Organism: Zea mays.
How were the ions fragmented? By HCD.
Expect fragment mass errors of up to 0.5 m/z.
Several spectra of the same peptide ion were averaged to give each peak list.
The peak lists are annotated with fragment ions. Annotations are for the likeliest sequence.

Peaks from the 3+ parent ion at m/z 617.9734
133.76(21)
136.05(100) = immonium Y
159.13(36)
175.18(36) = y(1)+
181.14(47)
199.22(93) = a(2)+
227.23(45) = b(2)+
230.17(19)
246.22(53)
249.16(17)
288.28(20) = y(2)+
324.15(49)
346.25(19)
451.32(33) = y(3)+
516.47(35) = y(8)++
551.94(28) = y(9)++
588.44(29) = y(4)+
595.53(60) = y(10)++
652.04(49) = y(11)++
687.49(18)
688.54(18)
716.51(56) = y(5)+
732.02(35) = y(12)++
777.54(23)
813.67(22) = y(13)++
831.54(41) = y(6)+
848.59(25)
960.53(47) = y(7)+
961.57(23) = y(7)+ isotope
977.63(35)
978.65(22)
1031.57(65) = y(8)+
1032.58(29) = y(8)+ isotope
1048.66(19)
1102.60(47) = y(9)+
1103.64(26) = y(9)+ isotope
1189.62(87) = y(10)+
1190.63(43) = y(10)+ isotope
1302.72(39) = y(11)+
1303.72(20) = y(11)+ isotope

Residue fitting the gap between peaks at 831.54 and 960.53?
The gap equals 128.99 and corresponds to glutamate (E), which has a residue mass of 129.04.

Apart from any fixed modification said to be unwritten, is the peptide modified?
Reportable modification: yes; carbamidomethylation on C4.

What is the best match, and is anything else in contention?
LLYC(+57.02)LSAAEDQHYIR
Match confidence: very strong

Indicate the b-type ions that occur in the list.
b2.

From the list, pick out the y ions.
y1, y2, y3, y4, y5, y6, y7, y8, y9, y10, y11, y12 and y13.

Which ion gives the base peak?
At m/z 136.05 the ion is immonium Y, which denotes the immonium ion of tyrosine.